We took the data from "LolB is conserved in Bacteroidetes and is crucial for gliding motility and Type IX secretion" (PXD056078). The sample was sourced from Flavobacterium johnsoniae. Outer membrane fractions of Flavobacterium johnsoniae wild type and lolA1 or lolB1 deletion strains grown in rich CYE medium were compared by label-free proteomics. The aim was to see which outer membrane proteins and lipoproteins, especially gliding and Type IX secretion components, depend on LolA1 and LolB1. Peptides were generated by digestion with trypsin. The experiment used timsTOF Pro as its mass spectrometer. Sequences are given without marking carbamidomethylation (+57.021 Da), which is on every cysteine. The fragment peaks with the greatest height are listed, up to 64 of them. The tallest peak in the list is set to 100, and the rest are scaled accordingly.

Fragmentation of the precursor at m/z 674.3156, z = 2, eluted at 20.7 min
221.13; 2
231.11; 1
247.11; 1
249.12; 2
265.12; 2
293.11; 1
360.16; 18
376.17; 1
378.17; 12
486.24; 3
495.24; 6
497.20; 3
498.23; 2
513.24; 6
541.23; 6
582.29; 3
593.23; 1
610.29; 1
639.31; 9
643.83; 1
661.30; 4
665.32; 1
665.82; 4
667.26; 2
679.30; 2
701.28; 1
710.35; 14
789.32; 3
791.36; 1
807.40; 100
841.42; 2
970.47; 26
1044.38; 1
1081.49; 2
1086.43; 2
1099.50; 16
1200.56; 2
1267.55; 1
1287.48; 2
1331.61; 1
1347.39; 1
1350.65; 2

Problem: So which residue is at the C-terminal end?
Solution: K (lysine).

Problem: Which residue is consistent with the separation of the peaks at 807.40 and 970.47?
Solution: For a gap of 163.07, the match is tyrosine (Y), with residue mass 163.06.

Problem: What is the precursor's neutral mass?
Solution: Computed: 1346.617 Da. Method: (m/z − 1.00728) × 2.

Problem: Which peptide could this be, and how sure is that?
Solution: FTEYPAGSGQYK (99%)

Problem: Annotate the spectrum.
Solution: 221.13 -> a2 | 231.11 -> b2-H2O | 249.12 -> b2 | 265.12 -> EY-CO internal | 293.11 -> EY internal | 360.16 -> b3-H2O | 378.17 -> b3 | 498.23 -> PAGSGQ internal | 513.24 -> a4 | 541.23 -> b4 | 582.29 -> y5 | 639.31 -> y6 | 665.32 -> p-H2O++ | 710.35 -> y7 | 807.40 -> y8 | 970.47 -> y9 | 1081.49 -> y10-H2O | 1099.50 -> y10 | 1200.56 -> y11